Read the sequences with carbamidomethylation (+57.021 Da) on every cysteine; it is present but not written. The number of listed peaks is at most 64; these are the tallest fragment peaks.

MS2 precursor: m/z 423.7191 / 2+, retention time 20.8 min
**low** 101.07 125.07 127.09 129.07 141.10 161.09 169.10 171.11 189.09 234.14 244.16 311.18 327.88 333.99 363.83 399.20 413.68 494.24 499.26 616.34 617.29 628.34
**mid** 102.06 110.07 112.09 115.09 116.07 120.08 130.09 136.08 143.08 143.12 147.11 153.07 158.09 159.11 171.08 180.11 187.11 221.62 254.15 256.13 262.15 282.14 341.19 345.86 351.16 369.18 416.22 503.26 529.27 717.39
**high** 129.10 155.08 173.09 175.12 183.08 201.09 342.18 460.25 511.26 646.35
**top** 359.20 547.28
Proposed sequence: EAVSTPSR
Reliability: confident
Other candidates: none close
Modifications: none
Theoretical neutral mass: 845.4243 Da
Precursor error: -0.8 ppm
Intensity explained: 68%
Backbone bonds with an ion: 7 of 7
Taxon: Homo sapiens
Observed mass: 845.424 Da
Fragment ions: 175.12 is y1 +R, 262.15 is y2 +S, 359.20 is y3 +P, 460.25 is y4 +T, 547.28 is y5 +S, 646.35 is y6 +V, 717.39 is y7 +A, 201.09 is b2 +EA, 158.09 is y1-NH3, 341.19 is y3-H2O, 342.18 is y3-NH3, 221.62 is y4-H2O++, 529.27 is y5-H2O, 628.34 is y6-H2O, 183.08 is b2-H2O, 282.14 is b3-H2O, 369.18 is b4-H2O, 102.06 is a1, 173.09 is a2, 143.12 is AV-CO internal, 159.11 is VS-CO internal, 161.09 is ST-CO internal, 169.10 is VS-H2O internal, 171.08 is ST-H2O internal, 171.11 is AV internal, 187.11 is VS internal, 189.09 is ST internal, 112.09 is R-NH3 immonium

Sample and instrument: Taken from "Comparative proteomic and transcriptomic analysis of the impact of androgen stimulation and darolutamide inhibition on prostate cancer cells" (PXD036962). The material is from Homo sapiens. Experimental condition: strain: VCaP; material: prostate cancer cell line. Protein digestion was performed with trypsin. Note that the data were acquired on Q Exactive Plus with HCD fragmentation.